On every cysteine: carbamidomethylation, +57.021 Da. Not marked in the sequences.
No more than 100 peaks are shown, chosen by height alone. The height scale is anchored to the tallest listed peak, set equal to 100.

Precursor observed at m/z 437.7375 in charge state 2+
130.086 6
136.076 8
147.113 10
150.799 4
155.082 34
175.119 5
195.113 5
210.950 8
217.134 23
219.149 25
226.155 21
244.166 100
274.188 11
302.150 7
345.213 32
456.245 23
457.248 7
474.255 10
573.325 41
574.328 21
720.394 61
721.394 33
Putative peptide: GPFVETPK
Confidence: 0.99
Other possibilities: none
Molecular formula: C41H63N9O12
Calculated monoisotopic mass: 873.4596 Da
Matched intensity: 82%
Backbone bonds with an ion: 6 of 7
Source protein: Titin (Ttn, A2ASS6)
Measured neutral mass: 873.460 Da
Marked peaks: y1-17 = 130.086, y1 = 147.113, b2 = 155.082, y2-18 = 226.155, y2 = 244.166, b3 = 302.150, y3 = 345.213, y4-18 = 456.245, y4-18 13C = 457.248, y4 = 474.255, y5 = 573.325, y5 13C = 574.328, y6 = 720.394, y6 13C = 721.394

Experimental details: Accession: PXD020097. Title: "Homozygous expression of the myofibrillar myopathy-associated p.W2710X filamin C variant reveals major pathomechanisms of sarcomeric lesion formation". The origin of the sample is Mus musculus. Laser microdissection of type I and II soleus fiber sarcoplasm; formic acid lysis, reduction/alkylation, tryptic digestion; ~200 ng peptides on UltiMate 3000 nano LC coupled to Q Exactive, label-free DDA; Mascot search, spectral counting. Conditions of this sample: material: soleus muscle fiber sarcoplasm, laser-microdissected; extract: tryptic digest. Digested with trypsin. Acquisition instrument: Q Exactive.